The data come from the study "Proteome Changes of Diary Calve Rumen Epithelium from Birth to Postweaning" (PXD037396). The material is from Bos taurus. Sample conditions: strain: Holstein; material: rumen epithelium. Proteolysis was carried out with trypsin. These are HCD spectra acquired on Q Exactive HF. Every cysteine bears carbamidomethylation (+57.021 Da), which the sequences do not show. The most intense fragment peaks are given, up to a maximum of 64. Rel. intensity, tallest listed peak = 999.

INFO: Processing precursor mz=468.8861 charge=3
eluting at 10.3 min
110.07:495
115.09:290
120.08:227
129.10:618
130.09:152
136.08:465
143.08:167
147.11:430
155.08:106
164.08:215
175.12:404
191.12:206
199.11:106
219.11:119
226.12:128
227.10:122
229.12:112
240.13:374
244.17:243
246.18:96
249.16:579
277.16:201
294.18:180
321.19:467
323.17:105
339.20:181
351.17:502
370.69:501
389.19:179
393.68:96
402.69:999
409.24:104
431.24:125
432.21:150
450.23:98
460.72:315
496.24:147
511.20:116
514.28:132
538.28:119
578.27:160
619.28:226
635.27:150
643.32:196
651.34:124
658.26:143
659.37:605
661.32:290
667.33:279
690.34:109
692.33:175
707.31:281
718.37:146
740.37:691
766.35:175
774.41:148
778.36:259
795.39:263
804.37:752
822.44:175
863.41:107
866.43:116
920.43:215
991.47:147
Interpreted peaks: imm(H) (110.07), y1 (175.12), y9^2+ (460.72), y9 (920.43), y7 (766.35), y8^2+ (432.21), y10^2+ (496.24), y10 (991.47), y6 (651.34), y8 (863.41)
Top candidate: GAMGPAGPDGHQGPR
Confidence in the match: probable
Mods: none; Molecular formula: C57H89N21O19S; Matched intensity: 14%; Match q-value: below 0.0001; Species: Bos taurus; Residues the ladder does not order: G1-P5, G10-P14
Looks chimeric with: AAQEEYVK (2+, m/z 469.24): b2 (143.08), y1 (147.11), y2 (246.18), y3 (409.24), y5 (667.33), y6 (795.39), y7 (866.43)